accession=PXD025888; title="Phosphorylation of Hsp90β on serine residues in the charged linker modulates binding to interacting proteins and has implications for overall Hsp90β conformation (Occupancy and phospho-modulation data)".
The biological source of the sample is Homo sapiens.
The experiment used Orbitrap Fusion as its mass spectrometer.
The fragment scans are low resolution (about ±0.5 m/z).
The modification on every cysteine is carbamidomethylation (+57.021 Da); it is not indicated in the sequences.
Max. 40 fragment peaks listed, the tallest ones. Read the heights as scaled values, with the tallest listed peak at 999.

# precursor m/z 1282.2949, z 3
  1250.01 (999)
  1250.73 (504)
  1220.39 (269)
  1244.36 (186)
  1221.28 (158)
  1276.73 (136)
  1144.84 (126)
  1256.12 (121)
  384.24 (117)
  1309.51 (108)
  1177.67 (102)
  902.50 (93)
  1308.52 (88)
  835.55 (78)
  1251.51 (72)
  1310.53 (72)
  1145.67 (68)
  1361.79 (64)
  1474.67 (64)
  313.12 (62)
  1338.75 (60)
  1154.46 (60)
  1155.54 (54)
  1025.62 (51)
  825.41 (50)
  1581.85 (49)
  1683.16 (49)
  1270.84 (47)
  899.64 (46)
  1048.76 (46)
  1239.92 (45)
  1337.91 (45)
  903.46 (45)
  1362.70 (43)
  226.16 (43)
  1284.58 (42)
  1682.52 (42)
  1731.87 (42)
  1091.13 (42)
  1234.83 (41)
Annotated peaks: no assignments
Peptide call: unassigned